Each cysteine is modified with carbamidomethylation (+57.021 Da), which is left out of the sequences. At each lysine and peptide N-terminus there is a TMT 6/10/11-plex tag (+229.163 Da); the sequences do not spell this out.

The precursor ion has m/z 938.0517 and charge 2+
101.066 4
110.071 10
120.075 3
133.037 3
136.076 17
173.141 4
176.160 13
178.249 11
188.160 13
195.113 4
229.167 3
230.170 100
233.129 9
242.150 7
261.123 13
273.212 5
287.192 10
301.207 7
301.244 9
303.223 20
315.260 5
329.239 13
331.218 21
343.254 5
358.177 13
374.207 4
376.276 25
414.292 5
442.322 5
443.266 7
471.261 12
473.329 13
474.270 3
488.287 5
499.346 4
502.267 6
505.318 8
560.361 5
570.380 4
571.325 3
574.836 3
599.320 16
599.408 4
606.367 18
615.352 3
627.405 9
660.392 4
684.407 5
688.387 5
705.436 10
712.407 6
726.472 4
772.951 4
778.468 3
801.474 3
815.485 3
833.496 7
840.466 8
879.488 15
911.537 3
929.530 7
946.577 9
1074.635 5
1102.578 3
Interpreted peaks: [(376.276, "y1+"), (505.318, "y2+"), (606.367, "y3+"), (705.436, "y4+"), (833.496, "y5+"), (946.577, "y6+"), (1074.635, "y7+"), (772.951, "y11++"), (331.218, "b1+"), (688.387, "b4+"), (801.474, "b5+"), (929.530, "b6+"), (488.287, "y2-NH3+"), (815.485, "y5-H2O+"), (303.223, "a1+"), (660.392, "a4+"), (358.177, "internal-PPY"), (374.207, "internal-PYL"), (471.261, "internal-PPYL"), (502.267, "internal-PYLQ"), (599.320, "internal-PPYLQ"), (615.352, "internal-PYLQL"), (712.407, "internal-PPYLQL"), (136.076, "immonium Y"), (230.170, "cleaved tag")]
Likeliest peptide: TPPYLQLQVTEK, 0.99
Modified residues: only the fixed ones | Monoisotopic mass: 1874.0919 Da | Precursor error: -1.6 ppm | Matched intensity: 57% | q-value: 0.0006 | Source protein: Laminin subunit alpha-5 (LAMA5, O15230) | Organism: Homo sapiens | Stretches of unproven order: P2-Y4

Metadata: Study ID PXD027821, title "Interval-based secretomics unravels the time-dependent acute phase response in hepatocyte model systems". The sample was taken from Homo sapiens. Sample details: material: secretome (cell culture supernatant). enzyme=trypsin. MS instrument: Q Exactive.